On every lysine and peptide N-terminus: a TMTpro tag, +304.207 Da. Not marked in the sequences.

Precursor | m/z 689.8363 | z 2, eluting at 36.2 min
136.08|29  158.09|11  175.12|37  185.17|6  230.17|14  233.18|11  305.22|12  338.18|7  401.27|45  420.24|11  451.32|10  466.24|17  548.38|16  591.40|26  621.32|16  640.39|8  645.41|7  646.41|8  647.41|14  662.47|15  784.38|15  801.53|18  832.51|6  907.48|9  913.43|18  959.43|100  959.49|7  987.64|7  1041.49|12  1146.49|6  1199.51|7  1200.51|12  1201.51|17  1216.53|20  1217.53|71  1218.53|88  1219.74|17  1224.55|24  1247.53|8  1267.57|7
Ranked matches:
  DGGSYEQYR (prob. 99%)
PTMs: only the fixed ones | Elemental formula: C53[13C]7H88N14[15N]2O21 | Bonds covered: 6 of 8 | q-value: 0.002 | Taxon: Mus musculus | Measured neutral mass: 1377.658 Da | Order not shown by the fragments: G2-S4
Explained peaks:
- y8+, 959.43
- y1+, 175.12
- imm(Y), 136.08
- b6+, 913.43
- y3+, 466.24
- b4+, 621.32
- b5+, 784.38
- b7+, 1041.49
- whole tag, 305.22
- b1+, 420.24
- y1-NH3+, 158.09
- y2+, 338.18

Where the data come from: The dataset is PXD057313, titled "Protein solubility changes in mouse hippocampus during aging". The biological source of the sample is Mus musculus. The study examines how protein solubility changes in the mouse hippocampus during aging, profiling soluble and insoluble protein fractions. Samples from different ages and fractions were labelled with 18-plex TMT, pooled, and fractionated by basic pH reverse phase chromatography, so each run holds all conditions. Experimental condition: run type: fraction series; material: hippocampus; fraction: 20. For digestion, trypsin was used. These are HCD spectra acquired on Orbitrap Exploris 480.